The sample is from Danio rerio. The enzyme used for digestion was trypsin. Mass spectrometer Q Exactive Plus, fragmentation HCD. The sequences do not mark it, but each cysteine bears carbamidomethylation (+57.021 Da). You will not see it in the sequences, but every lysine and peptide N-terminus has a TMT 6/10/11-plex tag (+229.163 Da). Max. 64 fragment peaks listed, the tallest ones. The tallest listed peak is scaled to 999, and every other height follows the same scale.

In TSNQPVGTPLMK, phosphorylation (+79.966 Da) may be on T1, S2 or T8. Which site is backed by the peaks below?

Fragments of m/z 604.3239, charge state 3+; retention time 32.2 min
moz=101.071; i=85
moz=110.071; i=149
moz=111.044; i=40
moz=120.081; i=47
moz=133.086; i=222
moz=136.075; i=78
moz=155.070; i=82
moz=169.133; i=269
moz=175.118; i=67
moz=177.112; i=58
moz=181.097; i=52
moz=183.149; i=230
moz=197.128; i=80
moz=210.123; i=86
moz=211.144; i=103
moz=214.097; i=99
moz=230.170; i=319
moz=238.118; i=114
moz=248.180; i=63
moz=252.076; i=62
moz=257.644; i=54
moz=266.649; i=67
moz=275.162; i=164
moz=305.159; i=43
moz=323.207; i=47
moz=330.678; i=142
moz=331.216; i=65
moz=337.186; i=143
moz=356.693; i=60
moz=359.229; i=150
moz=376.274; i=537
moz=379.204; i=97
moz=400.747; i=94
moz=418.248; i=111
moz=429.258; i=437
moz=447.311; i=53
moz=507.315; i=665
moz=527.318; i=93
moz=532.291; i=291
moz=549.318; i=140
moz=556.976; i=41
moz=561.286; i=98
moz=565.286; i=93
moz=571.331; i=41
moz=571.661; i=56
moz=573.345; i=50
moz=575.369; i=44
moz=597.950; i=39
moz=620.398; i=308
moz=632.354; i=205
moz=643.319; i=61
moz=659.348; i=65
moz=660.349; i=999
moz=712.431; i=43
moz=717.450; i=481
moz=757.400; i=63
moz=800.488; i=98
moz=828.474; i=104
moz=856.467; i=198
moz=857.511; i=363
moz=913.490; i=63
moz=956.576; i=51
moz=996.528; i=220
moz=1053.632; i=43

Judged by b3 at 532.291, b4 at 660.349 and b6 at 856.467, the fit is to T8 and not to S2. Looking at b3 at 532.291, b4 at 660.349 and b6 at 856.467, the match is with T8, not with T1. The peptide is TSNQPVGT[Phospho]PLMK; the site is T8.

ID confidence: almost certain
Ion assignments: y1 (376.27), y2 (507.32), y3 (620.40), y4 (717.45), y4^2 (359.23), b1 (331.22), b2 (418.25), b3 (532.29), b4 (660.35), b5 (757.40), b6 (856.47), b7 (913.49), y5-98 (800.49), y5-98^2 (400.75), y6-98 (857.51), y6-98^2 (429.26), y7-98 (956.58), y8-98 (1053.63), y8-98^2 (527.32), b4-17 (643.32), b8-98 (996.53), a4 (632.35), a6 (828.47), precursor-98^3 (571.66), internal-PV-28 (169.13), internal-PL-28 (183.15), internal-PV (197.13), internal-PL (211.14), Imm-Q (101.07), cleaved tag (230.17)